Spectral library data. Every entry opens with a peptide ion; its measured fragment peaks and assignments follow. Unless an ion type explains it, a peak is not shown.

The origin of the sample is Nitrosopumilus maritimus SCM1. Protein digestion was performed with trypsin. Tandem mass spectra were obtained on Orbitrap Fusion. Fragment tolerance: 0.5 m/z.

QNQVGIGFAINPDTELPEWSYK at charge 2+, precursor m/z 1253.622
310.23 = 18 y2
354.13 = 19 b3-NH3
371.15 = 20 b3
452.28 = 30 b4-H2O
510.25 = 33 b5-NH3
527.27 = 15 b5
583.37 = 14 y4
623.25 = 18 b6-NH3
640.42 = 15 b6
680.44 = 18 b7-NH3
809.48 = 100 y6
810.48 = 22 y6 iso1
844.52 = 15 b8
898.37 = 18 b9-NH3
922.45 = 31 y7
923.53 = 17 y7 iso1
1222.59 = 14 b12-NH3
1244.60 = 28 parent-H2O^2+
1364.66 = 65 y11
1365.72 = 26 y11 iso1
1478.78 = 40 y12
1479.72 = 19 y12 iso1
1584.73 = 34 b15
1591.81 = 16 y13
1662.86 = 18 y14
1663.82 = 17 y14 iso1
1866.93 = 19 y16
1867.89 = 18 y16 iso1
Reliability: firm

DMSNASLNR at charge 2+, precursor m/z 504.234
104.13 = 7 M immonium
175.18 = 9 y1
219.17 = 87 a2
247.12 = 29 b2
289.26 = 10 y2
316.19 = 6 b3-H2O
334.16 = 5 b3
402.35 = 18 y3
403.29 = 5 y3 iso1
489.38 = 51 y4
490.38 = 13 y4 iso1
495.37 = 9 parent-H2O^2+
519.30 = 8 b5
560.41 = 40 y5
561.36 = 11 y5 iso1
657.41 = 6 y6-NH3
674.45 = 38 y6
743.45 = 7 y7-H2O
744.42 = 19 y7-NH3
745.43 = 7 y7-NH3 iso1
761.46 = 100 y7
762.48 = 46 y7 iso1
Reliability: firm

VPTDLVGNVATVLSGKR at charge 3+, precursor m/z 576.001
169.12 = 18 a2
175.09 = 15 y1
360.25 = 25 y3
380.76 = 18 y7^2+
447.32 = 50 y4
526.34 = 26 b5
543.07 = 46 y16^3+
551.38 = 26 y11^2+
560.39 = 100 y5
561.34 = 17 y5 iso1
600.89 = 17 y12^2+
659.46 = 37 y6
660.40 = 17 y6 iso1
756.44 = 15 y15-H2O^2+
760.54 = 100 y7
761.45 = 44 y7 iso1
765.46 = 27 y15^2+
779.39 = 24 b8-NH3
796.46 = 69 b8
797.54 = 23 b8 iso1
831.60 = 59 y8
832.55 = 36 y8 iso1
895.56 = 18 b9
1101.73 = 20 y11
Reliability: firm

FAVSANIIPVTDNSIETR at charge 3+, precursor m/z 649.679
201.12 = 9 b2-H2O
219.10 = 9 b2
276.14 = 10 y2
518.33 = 7 y4
566.34 = 23 y10^2+
573.30 = 8 b6-NH3
590.35 = 18 b6
685.39 = 9 b7-H2O
686.39 = 15 b7-NH3
703.43 = 26 b7
704.40 = 15 b7 iso1
719.43 = 14 y6
727.54 = 8 y13-H2O^2+
798.51 = 10 b8-H2O
834.43 = 9 y7
891.47 = 8 y17-H2O^2+
935.50 = 39 y8
936.48 = 19 y8 iso1
1034.58 = 7 y9
1114.58 = 11 y10-NH3
1131.62 = 100 y10
1132.60 = 53 y10 iso1
Reliability: firm